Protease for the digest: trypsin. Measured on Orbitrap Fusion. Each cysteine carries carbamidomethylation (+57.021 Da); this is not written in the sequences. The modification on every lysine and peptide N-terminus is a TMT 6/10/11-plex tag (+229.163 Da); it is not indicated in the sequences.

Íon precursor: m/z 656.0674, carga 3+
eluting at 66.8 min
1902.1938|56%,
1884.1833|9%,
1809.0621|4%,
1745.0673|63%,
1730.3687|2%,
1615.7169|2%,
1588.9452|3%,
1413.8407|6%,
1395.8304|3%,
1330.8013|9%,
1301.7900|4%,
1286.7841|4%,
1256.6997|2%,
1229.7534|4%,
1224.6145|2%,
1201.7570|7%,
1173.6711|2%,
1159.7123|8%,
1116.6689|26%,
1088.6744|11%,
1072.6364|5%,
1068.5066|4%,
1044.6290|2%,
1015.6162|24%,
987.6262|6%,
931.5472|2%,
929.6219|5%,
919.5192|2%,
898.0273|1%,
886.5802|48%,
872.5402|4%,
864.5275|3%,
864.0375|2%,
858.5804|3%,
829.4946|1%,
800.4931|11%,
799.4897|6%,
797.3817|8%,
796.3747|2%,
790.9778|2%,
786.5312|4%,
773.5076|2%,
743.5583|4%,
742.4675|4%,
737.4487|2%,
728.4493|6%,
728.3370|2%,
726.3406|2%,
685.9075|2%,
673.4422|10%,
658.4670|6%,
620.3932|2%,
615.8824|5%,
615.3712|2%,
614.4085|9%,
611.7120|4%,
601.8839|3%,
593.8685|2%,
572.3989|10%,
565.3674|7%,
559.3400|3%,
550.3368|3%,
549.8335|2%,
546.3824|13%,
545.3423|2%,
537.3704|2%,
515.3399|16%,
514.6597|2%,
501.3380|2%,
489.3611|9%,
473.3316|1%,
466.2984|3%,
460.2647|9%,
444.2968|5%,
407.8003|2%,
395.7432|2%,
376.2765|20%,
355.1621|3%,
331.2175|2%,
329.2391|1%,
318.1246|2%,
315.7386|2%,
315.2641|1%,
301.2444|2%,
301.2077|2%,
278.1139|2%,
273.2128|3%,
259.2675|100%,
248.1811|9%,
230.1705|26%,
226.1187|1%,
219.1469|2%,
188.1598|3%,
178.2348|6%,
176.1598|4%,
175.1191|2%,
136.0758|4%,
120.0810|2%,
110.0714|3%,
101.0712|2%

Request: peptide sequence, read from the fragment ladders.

A neutral mass of 1965.180 Da follows from the precursor at m/z 656.0674 with charge 3+.

y series from the C-terminal end, starting value H2O + H+ (19.018):
y1 376.2765: +357.2587 = K(+229.16)
y2 489.3611: +113.0846 = L/I
y4 737.4487: +248.0876 = a mass that would fit M(+15.99) + T
From: last y ion; to: whole peptide (MH+); difference: 1228.74 = an open gap

The b series goes from the N-terminus, and its starting value is a proton (1.007):
b1 301.2077: +300.2004 = A with the terminal +229.16
b2 658.4670: +357.2593 = K(+229.16)
b4 886.5802: +228.1132 = a mass that would fit D + L/I, or E + V, or M + P
b5 1015.6162: +129.0360 = E
b6 1116.6689: +101.0527 = T
b7 1229.7534: +113.0845 = L/I
b8 1330.8013: +101.0479 = T
Last b -> MH+ - H2O (whole peptide): 617.38 = an open gap

Given the precursor mass, the b ion at 1330.8013 and the y ion at 489.3611 break bonds that are 147.03 apart: M(+15.99)

Together the steps give AK(228.1132 Da)ETLTM(+15.99)LK, with each open stretch written as its mass. L = Leu or Ile.

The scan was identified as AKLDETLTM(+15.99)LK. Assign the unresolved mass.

228.1132 Da is LD, whose residues add up to 228.111.
The whole peptide comes to 1965.179 Da, against 1965.180 measured.

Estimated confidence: 0.99
Fragment matches:
mz,ion
230.17,whole tag
273.21,a1
301.21,b1
376.28,y1
489.36,y2
549.83,b6-H2O++
572.40,y3-CH4SO
658.47,b2
673.44,y4-CH4SO
737.45,y4
743.56,a3
786.53,y5-CH4SO
858.58,a4
886.58,b4
987.63,a5
1015.62,b5
1088.67,a6
1116.67,b6
1201.76,a7
1229.75,b7
1330.80,b8
1413.84,b9-CH4SO
Likely interfering peptide: TIAVQGVGNVAYNLCR/3 at m/z 655.36, with y1 175.12, b3 515.34, b4 614.41, b5 742.47, y6 796.37, b6 799.49